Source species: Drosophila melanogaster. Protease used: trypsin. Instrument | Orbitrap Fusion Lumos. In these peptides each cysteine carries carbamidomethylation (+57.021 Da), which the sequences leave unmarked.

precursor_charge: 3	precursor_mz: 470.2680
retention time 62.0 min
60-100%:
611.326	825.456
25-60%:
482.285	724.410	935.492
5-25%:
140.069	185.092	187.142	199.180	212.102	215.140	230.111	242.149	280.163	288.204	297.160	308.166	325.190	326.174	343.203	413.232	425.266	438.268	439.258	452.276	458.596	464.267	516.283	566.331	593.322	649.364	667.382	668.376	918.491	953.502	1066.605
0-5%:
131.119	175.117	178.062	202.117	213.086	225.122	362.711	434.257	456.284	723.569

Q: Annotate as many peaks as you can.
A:
ion	m/z
y1	175.117
TI-CO internal	187.142
a2	202.117
b2-H2O	212.102
b2-NH3	213.086
TI internal	215.140
b2	230.111
LQ internal	242.149
y2	288.204
y5-H2O 2+	297.160
b3-H2O	325.190
b3-NH3	326.174
b3	343.203
y6 2+	362.711
y7 2+	413.232
y3	425.266
b4-H2O	438.268
b4-NH3	439.258
b4	456.284
p-H2O 3+	464.267
y4	482.285
b5-H2O	566.331
y5-H2O	593.322
y5	611.326
b6-H2O	667.382
y6	724.410
y7	825.456
y8-H2O	935.492
y8	953.502
y9	1066.605

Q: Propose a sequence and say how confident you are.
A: QTILQTLEGHLR
Confidence in the match: 99%

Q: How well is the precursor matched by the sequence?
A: The calculated m/z comes out at 470.2684, for an error of -0.9 ppm.

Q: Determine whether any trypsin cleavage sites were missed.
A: Missed cleavages: none.

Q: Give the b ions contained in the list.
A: b2, b3 and b4.